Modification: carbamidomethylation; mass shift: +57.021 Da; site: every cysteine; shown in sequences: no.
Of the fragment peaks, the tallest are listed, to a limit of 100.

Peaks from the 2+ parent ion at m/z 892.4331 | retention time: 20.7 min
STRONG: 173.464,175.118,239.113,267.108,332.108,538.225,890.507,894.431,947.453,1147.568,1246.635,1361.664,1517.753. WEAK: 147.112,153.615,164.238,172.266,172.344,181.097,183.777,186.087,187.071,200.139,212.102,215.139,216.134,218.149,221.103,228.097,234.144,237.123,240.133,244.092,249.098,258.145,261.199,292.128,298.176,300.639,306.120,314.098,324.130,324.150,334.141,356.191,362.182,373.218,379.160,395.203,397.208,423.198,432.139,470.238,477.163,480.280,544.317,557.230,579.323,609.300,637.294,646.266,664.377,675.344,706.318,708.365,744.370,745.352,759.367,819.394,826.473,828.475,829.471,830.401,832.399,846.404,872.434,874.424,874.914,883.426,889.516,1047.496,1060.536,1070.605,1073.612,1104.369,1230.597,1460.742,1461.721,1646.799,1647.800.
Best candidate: HEGVDVSITGNSTNPTR - 99%
Modifications: none
Formula: C72H118N24O29
Intensity explained: 50%
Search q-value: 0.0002
Neutral mass: 1782.852 Da
Fragment annotation: 175.118 is y1 +R, 373.218 is y3 +PT, 675.344 is y6 +STN, 846.404 is y8 +GN, 947.453 is y9 +T, 1060.536 is y10 +I, 1147.568 is y11 +S, 1246.635 is y12 +V, 1361.664 is y13 +D, 1460.742 is y14 +V, 1517.753 is y15 +G, 1646.799 is y16 +E, 267.108 is b2 +HE, 324.130 is b3 +G, 423.198 is b4 +V, 538.225 is b5 +D, 637.294 is b6 +V, 356.191 is y3-NH3, 470.238 is y4-NH3, 249.098 is b2-H2O, 306.120 is b3-H2O, 819.394 is b8-H2O, 239.113 is a2, 395.203 is a4, 609.300 is a6, 883.426 is precursor-H2O^2, 187.071 is int EG, 212.102 is int NP, 215.139 is int IT, 1647.800 is y16+i

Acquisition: Proteins were proteolysed with trypsin. Instrument: Orbitrap Fusion (fragmentation by HCD).